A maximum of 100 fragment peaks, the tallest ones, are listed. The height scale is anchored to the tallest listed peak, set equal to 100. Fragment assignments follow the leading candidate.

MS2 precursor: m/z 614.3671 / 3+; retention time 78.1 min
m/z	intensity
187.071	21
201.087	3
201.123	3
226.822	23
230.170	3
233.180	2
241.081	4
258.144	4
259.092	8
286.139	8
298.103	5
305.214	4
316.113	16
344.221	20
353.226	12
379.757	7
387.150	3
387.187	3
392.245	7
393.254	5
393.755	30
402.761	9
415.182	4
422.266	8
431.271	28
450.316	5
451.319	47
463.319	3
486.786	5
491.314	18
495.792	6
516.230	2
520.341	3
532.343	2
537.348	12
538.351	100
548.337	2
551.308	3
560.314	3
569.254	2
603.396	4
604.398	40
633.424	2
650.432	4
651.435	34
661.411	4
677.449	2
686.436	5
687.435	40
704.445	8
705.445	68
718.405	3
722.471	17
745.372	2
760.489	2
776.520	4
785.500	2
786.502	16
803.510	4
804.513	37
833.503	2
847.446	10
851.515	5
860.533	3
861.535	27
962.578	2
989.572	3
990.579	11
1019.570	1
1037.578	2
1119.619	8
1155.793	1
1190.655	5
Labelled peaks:
mz,ion
451.32,y1+
538.35,y2+
651.44,y3+
722.47,y4+
851.52,y5+
1037.58,y7+
392.25,b1+
491.31,b2+
604.40,b3+
705.45,b4+
804.51,b5+
861.54,b6+
990.58,b7+
1119.62,b8+
1190.66,b9+
520.34,y2-H2O+
633.42,y3-H2O+
353.23,y4-NH3++
833.50,y5-H2O+
1019.57,y7-H2O+
560.31,y8-NH3++
687.44,b4-H2O+
786.50,b5-H2O+
463.32,a2+
677.45,a4+
776.52,a5+
962.58,a7+
187.07,int GE
201.09,int EA
201.12,int TV
241.08,int EE-H2O
258.14,int TVG
259.09,int EE
286.14,int VGE
298.10,int GEE-H2O
316.11,int GEE
387.15,int GEEA
387.19,int TVGE
415.18,int VGEE
305.21,tag ion
Call: [TMTpro]-SVLTVGEEALSK[TMTpro] (0.99)
Modified residues: a TMTpro tag on the N-terminus and a TMTpro tag on K12; Chemical formula: C69[13C]14H143N15[15N]4O26; Mass error: -0.4 ppm; Share of listed intensity explained: 72%; Bonds covered: 11 of 11; Order not shown by the fragments: none

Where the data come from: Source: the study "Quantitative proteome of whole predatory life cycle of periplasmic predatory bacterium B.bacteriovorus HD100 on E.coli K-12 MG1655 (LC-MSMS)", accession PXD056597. Organism: Bdellovibrio bacteriovorus HD100. Sample details: strain: HD100 and K-12 MG1655; material: cell pellet; genotype: wild type; medium: Ca/HEPES buffer. The peptides result from digestion with trypsin. Spectra were acquired on Orbitrap Fusion Lumos.